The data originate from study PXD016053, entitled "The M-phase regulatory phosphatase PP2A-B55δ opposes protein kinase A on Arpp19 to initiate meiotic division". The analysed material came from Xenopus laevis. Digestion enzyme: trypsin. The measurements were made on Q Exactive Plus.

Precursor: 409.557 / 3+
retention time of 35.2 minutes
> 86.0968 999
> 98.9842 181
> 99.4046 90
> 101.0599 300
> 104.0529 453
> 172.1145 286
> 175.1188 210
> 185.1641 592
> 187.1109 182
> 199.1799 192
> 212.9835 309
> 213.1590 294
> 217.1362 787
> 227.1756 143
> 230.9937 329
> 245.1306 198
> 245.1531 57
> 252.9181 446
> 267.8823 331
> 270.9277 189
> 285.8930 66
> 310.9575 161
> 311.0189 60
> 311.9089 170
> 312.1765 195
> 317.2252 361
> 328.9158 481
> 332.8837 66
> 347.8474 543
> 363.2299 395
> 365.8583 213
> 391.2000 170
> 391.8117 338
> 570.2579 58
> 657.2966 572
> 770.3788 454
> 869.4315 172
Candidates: {"MLLVLSEEHR": "almost certain, 99%"}
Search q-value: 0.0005; Precursor neutral mass: 1225.649 Da; Residues the ladder does not order: M1-L2
Annotated peaks: 86.0968 is imm. L/I; 104.0529 is imm. M; 175.1188 is y1; 217.1362 is a2; 245.1306 is b2; 312.1765 is y2; 570.2579 is y4; 657.2966 is y5; 770.3788 is y6; 869.4315 is y7